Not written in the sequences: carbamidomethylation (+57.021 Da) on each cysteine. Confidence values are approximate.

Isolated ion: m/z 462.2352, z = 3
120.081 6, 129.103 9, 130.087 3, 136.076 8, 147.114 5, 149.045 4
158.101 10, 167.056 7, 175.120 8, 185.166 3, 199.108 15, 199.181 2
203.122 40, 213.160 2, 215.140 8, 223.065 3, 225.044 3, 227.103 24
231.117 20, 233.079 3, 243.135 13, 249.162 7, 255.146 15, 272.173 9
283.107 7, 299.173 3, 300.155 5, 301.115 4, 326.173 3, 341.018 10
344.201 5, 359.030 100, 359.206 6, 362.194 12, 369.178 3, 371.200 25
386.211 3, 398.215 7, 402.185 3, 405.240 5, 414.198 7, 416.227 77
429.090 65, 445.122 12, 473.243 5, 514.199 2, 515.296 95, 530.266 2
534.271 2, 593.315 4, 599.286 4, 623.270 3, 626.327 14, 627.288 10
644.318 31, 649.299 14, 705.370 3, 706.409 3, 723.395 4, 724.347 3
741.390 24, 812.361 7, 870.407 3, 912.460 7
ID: MVLEGNPEVGSPR, secure
Mods: none
Precursor mass error: +1.5 ppm
Share of listed intensity explained: 57%
Cleavages seen: 10 of 12
From protein: E3 ubiquitin-protein ligase pellino homolog 3 (PELI3, Q8N2H9)
Neutral mass: 1383.684 Da
Order taken from the database: M1-V2, P7-E8
Marked peaks: 175.120 y1 | 272.173 y2 | 359.206 y3 | 416.227 y4 | 515.296 y5 | 741.390 y7 | 371.200 y7++ | 912.460 y9 | 231.117 b2 | 344.201 b3 | 473.243 b4 | 530.266 b5 | 870.407 b8 | 255.146 y2-NH3 | 398.215 y4-H2O | 626.327 y6-H2O | 362.194 y7-H2O++ | 627.288 b6-NH3 | 203.122 a2 | 185.166 internal VL-CO | 199.108 internal PE-CO | 213.160 internal VL | 215.140 internal LE-CO | 227.103 internal PE | 243.135 internal LE | 283.107 internal EGN-H2O | 300.155 internal LEG | 301.115 internal EGN | 326.173 internal PEV | 414.198 internal LEGN

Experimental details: Biological source: Homo sapiens. Enzyme used for proteolysis: trypsin. Fragmented using HCD.